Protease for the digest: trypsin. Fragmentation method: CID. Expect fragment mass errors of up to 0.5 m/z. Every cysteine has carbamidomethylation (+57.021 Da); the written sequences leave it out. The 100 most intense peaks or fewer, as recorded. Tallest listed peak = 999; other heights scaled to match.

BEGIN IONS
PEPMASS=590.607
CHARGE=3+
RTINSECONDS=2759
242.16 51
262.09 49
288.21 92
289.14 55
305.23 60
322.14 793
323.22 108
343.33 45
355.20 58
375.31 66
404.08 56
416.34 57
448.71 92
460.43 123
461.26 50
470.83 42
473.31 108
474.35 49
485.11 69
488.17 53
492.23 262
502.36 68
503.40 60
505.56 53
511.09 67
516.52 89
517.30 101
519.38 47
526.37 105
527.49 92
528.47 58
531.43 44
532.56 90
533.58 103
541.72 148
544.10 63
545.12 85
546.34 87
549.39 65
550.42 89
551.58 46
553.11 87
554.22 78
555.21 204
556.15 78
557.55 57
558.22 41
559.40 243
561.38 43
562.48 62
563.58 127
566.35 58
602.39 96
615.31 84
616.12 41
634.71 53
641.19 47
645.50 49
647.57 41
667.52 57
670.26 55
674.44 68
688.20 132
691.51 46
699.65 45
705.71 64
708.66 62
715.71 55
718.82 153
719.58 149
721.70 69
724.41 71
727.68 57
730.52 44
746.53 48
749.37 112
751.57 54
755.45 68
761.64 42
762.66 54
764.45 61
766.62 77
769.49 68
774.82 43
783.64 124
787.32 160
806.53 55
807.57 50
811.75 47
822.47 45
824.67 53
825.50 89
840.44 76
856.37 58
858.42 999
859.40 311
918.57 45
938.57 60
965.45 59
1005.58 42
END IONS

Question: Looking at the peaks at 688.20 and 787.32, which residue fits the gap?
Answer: A residue mass of 99.07, that of valine (V), matches the observed gap of 99.12.

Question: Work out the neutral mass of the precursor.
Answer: From (m/z − 1.00728) × 3 we get 1768.799 Da.

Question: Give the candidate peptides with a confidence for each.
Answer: LEDTNDVSFM[+15.9949]EGGALR 99%

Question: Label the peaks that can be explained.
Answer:
| m/z | ion |
|---|---|
| 288.21 | y2 +LR |
| 416.34 | y4 +GA |
| 473.31 | y5 +G |
| 602.39 | y6 +E |
| 749.37 | y7 +M[+15.9949] |
| 448.71 | y8 2+ +F |
| 492.23 | y9 2+ +S |
| 541.72 | y10 2+ +V |
| 688.20 | b6 |
| 787.32 | b7 +V |
| 555.21 | b5-H2O |
| 670.26 | b6-H2O |
| 556.15 | b5-H2O isotope |

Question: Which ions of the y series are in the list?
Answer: y2, y4, y5, y6, y7, y8, y9 and y10.

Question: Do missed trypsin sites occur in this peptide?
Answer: No missed sites.

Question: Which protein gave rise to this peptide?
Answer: Metal transporter CNNM2 (Cnnm2, Q3TWN3, Mus musculus), residues 79 to 94; number of other genes with the same peptide: 1.